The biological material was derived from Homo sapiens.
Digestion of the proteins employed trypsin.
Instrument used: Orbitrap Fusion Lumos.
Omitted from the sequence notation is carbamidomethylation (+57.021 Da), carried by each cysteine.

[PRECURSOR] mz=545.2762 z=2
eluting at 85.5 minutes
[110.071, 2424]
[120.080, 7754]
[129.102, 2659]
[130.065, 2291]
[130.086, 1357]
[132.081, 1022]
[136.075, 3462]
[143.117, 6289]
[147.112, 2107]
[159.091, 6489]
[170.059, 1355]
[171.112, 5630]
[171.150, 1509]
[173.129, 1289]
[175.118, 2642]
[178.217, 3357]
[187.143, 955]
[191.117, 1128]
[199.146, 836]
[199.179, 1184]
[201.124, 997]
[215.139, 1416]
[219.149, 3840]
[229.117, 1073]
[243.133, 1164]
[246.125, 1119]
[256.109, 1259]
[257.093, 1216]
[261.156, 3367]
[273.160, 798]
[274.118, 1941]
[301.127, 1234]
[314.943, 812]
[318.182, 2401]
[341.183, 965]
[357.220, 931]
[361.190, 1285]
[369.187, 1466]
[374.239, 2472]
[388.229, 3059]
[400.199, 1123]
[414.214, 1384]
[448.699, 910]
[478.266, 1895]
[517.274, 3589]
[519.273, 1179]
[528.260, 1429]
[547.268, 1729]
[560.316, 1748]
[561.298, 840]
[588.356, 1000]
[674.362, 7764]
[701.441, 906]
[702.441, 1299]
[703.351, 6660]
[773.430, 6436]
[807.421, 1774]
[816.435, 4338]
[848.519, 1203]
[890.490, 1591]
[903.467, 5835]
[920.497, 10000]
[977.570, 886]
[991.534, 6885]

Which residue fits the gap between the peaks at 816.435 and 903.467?
For a gap of 87.032, the match is serine (S), with residue mass 87.032.

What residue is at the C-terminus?
The residue is arginine (R).

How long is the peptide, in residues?
9 residues.

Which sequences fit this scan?
WSLWEGGVR - 0.99

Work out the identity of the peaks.
y6: 703.35
imm(W): 159.09
y8: 903.47
y7: 816.44
y5: 517.27
y4: 388.23
y1: 175.12
b2: 274.12
b2-H2O: 256.11
a2: 246.13
Likely interfering peptide: VAFVNWINK (2+, m/z 545.80): y1 147.11, b2 171.11, y2 261.16, b3 318.18, y3 374.24, y4 560.32, y5 674.36, y6 773.43, y7 920.50, y8 991.53